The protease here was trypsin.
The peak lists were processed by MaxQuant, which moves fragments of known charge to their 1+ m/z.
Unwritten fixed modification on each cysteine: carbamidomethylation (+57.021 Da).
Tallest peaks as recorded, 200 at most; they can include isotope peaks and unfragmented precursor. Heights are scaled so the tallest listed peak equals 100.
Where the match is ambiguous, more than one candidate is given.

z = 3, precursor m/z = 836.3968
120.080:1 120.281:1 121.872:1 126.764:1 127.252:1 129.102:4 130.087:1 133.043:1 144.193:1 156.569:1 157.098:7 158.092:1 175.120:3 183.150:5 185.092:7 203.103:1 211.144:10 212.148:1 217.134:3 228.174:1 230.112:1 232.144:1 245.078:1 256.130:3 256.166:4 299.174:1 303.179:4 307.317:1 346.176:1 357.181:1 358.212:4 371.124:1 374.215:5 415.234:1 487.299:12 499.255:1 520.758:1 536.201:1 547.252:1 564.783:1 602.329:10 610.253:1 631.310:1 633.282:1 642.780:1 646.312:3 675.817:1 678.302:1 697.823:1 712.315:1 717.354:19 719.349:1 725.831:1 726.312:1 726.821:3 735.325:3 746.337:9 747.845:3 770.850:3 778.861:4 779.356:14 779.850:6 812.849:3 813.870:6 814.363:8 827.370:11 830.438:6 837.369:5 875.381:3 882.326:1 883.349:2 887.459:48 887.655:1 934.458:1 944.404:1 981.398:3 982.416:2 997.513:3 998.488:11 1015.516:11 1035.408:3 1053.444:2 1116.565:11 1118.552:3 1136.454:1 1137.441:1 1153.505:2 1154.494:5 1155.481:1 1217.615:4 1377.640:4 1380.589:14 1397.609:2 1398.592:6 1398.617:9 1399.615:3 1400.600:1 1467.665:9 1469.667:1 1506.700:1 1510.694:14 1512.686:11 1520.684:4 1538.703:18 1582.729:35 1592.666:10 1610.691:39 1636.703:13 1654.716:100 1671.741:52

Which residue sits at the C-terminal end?
R, arginine.

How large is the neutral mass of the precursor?
Neutral mass = 3 × (m/z − 1.00728) = 2506.169 Da.

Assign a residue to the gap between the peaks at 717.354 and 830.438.
The observed gap, 113.084, agrees with the residue mass of leucine or isoleucine (L/I), 113.084.

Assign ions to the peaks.
- F immonium, 120.08
- a2+, 129.10
- C(cam) immonium, 133.04
- b2+, 157.10
- y1-NH3+, 158.09
- y1+, 175.12
- a3+, 228.17
- b3+, 256.17
- internal-QGL, 299.17
- y2+, 303.18
- internal-PLF, 358.21
- y3+, 374.22
- internal-PLFG, 415.23
- y4+, 487.30
- y9-H2O++, 499.26
- y5+, 602.33
- internal-PLFGSE, 631.31
- y6+, 717.35
- y7+, 830.44
- y8+, 887.46
- y9-H2O+, 997.51
- y9-NH3+, 998.49
- y9+, 1015.52
- y10+, 1116.57
- y11+, 1217.62
- y12+, 1377.64
- y13+, 1506.70

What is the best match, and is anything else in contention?
GVVPLFGSEDECTTQGLDDLAQR (99%)

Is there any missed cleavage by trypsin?
There are none.

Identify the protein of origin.
Fructose-bisphosphate aldolase (LOC118274664, A0A9R0DU87, Spodoptera frugiperda), residues 140 to 162; the same sequence is also encoded elsewhere (other genes: 1).

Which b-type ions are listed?
b2 and b3.

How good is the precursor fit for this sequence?
The theoretical value, m/z 836.3955, yields a relative error of +1.6 ppm.